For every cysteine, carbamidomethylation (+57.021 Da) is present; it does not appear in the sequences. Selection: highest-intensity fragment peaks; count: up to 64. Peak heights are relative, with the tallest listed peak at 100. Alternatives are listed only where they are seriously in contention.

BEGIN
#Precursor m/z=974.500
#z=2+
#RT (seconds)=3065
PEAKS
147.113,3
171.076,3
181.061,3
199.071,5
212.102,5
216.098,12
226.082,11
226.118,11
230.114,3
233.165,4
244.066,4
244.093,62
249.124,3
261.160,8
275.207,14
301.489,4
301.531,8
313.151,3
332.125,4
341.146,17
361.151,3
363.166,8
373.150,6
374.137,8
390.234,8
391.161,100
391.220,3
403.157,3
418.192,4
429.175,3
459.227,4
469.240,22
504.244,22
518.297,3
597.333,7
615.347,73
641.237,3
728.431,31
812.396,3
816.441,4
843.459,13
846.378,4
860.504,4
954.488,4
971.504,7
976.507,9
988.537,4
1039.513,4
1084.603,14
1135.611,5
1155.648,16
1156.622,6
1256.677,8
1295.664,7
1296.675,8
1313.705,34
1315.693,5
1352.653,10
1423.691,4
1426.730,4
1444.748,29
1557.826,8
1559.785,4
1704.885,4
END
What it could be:
1. NEFLMGTALQDLPQDKK, confident, 99%
Modifications: none; Elemental formula: C85H138N22O28S; Calculated mass: 1946.9772 Da; Explained intensity: 81%; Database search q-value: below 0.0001; Protein match: Adenylyltransferase/sulfurtransferase MoeZ (moeZ, A0ABY6IB72); Species: Streptomyces peucetius
Fragment ions: 391.161: b3; 615.347: y5; 244.093: b2; 1313.705: y12; 728.431: y6; 1444.748: y13; 504.244: b4; 469.240: int(PQDK); 341.146: int(PQD); 1155.648: y10; 1084.603: y9; 275.207: y2; 843.459: y7; 216.098: a2; 226.082: b2-18; 226.118: int(PQ); 261.160: int(FL); 1256.677: y11; 390.234: y3; 363.166: a3; 1296.675: y12-17; 1557.826: y14; 374.137: b3-17; 597.333: y5-18; 373.150: b3-18; 212.102: int(GTA-18); 1426.730: y13-18; 954.488: y8-17; 846.378: b8-18; 233.165: int(FL-28); 1704.885: y15; 147.113: y1; 230.114: int(GTA); 518.297: y4; 361.151: int(MGTA)

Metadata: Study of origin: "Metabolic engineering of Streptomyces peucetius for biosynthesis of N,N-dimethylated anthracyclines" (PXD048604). The sample was sourced from Streptomyces peucetius subsp. caesius. Proteolytic enzyme: trypsin. Fragmentation was carried out by HCD, with Q Exactive HF as the instrument.